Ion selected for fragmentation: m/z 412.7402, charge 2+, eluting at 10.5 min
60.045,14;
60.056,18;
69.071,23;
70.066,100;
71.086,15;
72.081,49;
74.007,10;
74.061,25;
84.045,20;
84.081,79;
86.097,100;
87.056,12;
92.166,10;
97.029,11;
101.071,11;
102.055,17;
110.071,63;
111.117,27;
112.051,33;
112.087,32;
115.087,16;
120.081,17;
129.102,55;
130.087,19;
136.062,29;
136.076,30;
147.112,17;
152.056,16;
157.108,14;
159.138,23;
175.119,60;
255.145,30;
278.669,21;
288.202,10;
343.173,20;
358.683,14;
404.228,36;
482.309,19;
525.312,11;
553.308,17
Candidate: RGEPIPR (prob. 85%) or none of these (prob. 15%)
Molecular formula: C35H61N13O10
Monoisotopic mass: 823.4664 Da
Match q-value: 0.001
Protein: Leucyl aminopeptidase (CCNA_03032, A0A0H3CDR6)
Taxon: Caulobacter vibrioides
Measured neutral mass: 823.466 Da
Residues the ladder does not order: R1-E3, P4-I5
Ions assigned:
m/z 70.066: Imm-P
m/z 84.045: Imm-E-H2O
m/z 86.097: Imm-L/I
m/z 102.055: Imm-E
m/z 112.087: Imm-R-NH3
m/z 157.108: y1-H2O
m/z 175.119: y1
m/z 255.145: y2-NH3
m/z 343.173: b3
m/z 404.228: parent-NH3^2
m/z 482.309: y4
m/z 525.312: a5
m/z 553.308: b5

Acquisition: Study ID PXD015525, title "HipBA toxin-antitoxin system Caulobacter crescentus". Source organism: Caulobacter vibrioides NA1000. Proteins were cut into peptides with trypsin. The peptide ions were fragmented by HCD; the mass spectrometer was Q Exactive.